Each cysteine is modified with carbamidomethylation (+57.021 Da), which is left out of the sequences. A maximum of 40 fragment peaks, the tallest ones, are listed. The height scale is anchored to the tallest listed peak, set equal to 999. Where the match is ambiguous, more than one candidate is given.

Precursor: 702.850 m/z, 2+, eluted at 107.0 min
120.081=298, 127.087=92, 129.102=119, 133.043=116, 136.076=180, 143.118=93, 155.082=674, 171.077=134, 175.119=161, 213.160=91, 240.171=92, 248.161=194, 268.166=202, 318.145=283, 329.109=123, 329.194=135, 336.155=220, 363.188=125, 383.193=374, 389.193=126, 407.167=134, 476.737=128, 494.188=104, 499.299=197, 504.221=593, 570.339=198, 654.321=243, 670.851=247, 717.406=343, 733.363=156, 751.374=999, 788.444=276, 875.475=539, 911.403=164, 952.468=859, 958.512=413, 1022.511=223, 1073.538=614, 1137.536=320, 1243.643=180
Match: PGIDM[Oxidation]SAFAGLGPR, 0.99
Mods: oxidation on M5; Elemental formula: C61H97N17O19S; Cleavages seen: 11 of 13; Protein: Collagen alpha-1(II) chain (COL2A1, P02458); Organism: Homo sapiens; Cleavage: one end was not made by the enzyme; Stretches of unproven order: G10-L11, G12-P13
Peak labels:
immonium F	120.08
a2	127.09
b2	155.08
y1	175.12
a3	240.17
b3	268.17
y3	329.19
b4	383.19
y5	499.30
y6	570.34
y13++	654.32
prec-CH4SO++	670.85
y7	717.41
y8	788.44
y9	875.48
y10-CH4SO	958.51
y10	1022.51
y11-CH4SO	1073.54
y11	1137.54
y13-CH4SO	1243.64

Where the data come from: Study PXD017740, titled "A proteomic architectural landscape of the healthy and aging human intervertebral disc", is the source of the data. Sample organism: Homo sapiens. The protease used was trypsin. Instrument: Orbitrap Fusion Lumos (fragmentation by HCD).